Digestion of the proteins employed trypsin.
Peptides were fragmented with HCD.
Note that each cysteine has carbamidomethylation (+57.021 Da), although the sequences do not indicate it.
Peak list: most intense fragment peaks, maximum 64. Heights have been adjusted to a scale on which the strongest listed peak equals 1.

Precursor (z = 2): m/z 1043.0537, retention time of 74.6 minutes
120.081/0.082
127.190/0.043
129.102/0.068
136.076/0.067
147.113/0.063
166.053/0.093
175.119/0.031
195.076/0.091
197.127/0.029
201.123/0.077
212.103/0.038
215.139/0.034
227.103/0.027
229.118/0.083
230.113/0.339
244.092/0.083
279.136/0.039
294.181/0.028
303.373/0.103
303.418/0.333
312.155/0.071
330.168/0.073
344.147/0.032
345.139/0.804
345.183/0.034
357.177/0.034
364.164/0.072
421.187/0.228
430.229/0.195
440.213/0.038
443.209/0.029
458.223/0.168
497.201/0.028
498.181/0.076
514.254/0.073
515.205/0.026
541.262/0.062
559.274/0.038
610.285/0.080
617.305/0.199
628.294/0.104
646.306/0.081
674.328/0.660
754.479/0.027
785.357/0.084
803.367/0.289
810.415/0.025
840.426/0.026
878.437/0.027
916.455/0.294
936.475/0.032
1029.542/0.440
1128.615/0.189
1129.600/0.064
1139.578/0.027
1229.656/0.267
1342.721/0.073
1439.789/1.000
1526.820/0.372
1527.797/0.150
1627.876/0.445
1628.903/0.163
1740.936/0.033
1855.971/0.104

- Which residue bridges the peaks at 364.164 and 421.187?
  The peaks are 57.023 apart, matching glycine (G) with residue mass 57.021.

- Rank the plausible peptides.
  TQDITSPITVLLEGPVGCGK (prob. 0.99)

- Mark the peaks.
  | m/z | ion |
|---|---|
| 147.113 | y1 |
| 364.164 | y3 |
| 421.187 | y4 |
| 617.305 | y6 |
| 674.328 | y7 |
| 803.367 | y8 |
| 916.455 | y9 |
| 1029.542 | y10 |
| 1128.615 | y11 |
| 1229.656 | y12 |
| 1342.721 | y13 |
| 1439.789 | y14 |
| 1526.820 | y15 |
| 1627.876 | y16 |
| 1740.936 | y17 |
| 1855.971 | y18 |
| 230.113 | b2 |
| 345.139 | b3 |
| 458.223 | b4 |
| 559.274 | b5 |
| 646.306 | b6 |
| 129.102 | y1-H2O |
| 785.357 | y8-H2O |
| 212.103 | b2-H2O |
| 440.213 | b4-H2O |
| 541.262 | b5-H2O |
| 628.294 | b6-H2O |
| 430.229 | a4 |
| 197.127 | int(PV) |
| 201.123 | int(TV) |
| 215.139 | int(IT) |
| 229.118 | int(DI) |
| 244.092 | int(QD) |
| 357.177 | int(QDI) |

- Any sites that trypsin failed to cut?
  No missed sites.